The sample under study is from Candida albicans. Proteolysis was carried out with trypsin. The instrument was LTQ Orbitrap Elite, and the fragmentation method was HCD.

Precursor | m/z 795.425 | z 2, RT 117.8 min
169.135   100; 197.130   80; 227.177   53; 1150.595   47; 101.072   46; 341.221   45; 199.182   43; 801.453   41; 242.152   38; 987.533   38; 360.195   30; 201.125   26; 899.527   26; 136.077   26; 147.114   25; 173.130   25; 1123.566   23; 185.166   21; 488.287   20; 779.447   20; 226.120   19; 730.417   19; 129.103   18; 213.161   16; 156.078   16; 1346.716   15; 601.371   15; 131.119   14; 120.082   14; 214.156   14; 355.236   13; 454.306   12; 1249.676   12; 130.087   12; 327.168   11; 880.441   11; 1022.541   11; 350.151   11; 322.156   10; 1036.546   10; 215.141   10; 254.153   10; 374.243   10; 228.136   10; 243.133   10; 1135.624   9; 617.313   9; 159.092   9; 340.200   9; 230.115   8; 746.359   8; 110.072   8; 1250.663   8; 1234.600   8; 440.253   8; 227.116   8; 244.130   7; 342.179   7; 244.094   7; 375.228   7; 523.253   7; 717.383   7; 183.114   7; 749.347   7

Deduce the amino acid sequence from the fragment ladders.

The precursor ion at m/z 795.425 carries charge 2+, so its neutral mass is 1588.835 Da.

Reading the y ions from the C-terminus, with water plus a proton (19.018) as the start:
y1 147.114: +128.096 = K
y3 374.243: +227.129 = possibly A + R, or L/I + N, or Q + V
y4 488.287: +114.044 = N
y5 601.371: +113.084 = L/I
y6 730.417: +129.046 = E
y7 801.453: +71.036 = A
y8 987.533: +186.080 = W
y9 1150.595: +163.062 = Y
y10 1249.676: +99.081 = V
y11 1346.716: +97.040 = P
From the last y ion to the whole peptide (MH+): 243.13 = possibly D + K, or R + S

b series, N-terminal residue first, counted from a proton (1.007):
b ion 244.130: +243.123 = possibly D + K, or R + S
b ion 440.253: +196.123 = possibly P + V

Reading, N- to C-terminus: <243.123>PVYWAELN<227.129>K (unresolved stretches are given as masses). Each L may be isoleucine.

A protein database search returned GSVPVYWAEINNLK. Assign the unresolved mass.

243.123 = GSV (calculated 243.122)
227.129 = NL (calculated 227.127)
The peptide's calculated mass is 1588.825 Da.

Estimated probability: 0.99
Ion assignments: y1-H2O (129.103), y1-NH3 (130.087), Y immonium (136.077), y1 (147.114), W immonium (159.092), b3-H2O (226.120), b3 (244.130), int. INN (342.179), int. PVY (360.195), y3 (374.243), b5 (440.253), y4 (488.287), y5 (601.371), int. PVYWA (617.313), y6 (730.417), int. PVYWAE (746.359), y7 (801.453), y8 (987.533), y9 (1150.595), y10 (1249.676), y11 (1346.716)
Another precursor seems to contribute: LLIQSGVYDQVVEK, 2+, precursor 795.94. Ions: b2 (227.177), y3 (375.228), y6 (717.383), y7 (880.441), y10 (1123.566)